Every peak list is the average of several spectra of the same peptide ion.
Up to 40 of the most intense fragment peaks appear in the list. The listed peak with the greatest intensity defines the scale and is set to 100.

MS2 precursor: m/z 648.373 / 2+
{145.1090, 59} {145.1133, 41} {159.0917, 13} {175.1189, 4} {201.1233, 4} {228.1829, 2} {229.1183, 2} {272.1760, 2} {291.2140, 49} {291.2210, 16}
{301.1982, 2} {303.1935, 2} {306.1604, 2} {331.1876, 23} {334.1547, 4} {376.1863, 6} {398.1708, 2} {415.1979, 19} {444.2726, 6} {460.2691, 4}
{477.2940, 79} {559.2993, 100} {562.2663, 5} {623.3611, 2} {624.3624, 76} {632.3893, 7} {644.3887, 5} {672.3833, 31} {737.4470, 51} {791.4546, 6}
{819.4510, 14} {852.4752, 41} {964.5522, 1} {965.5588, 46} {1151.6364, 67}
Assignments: 145.1090 whole tag, 159.0917 imm. W, 201.1233 int(LD-CO), 229.1183 int(LD), 291.2140 y1, 303.1935 a1, 306.1604 int(FW-CO), 331.1876 b1, 334.1547 int(FW), 376.1863 int(DIF), 444.2726 b2, 460.2691 y2-NH3, 477.2940 y2, 559.2993 b3, 562.2663 int(DIFW), 624.3624 y3, 644.3887 a4, 672.3833 b4, 737.4470 y4, 791.4546 a5, 819.4510 b5, 852.4752 y5, 965.5588 y6
Plausible peptides:
1) [iTRAQ4plex]-WLDIFWK[iTRAQ4plex] | confident
Mods: an iTRAQ 4-plex tag on the N-terminus and an iTRAQ 4-plex tag on K7; Formula: C61[13C]6H94N12[15N]2O12; Theoretical neutral mass: 1294.7318 Da

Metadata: The sample was taken from Plasmodium falciparum. Fragmentation type: HCD.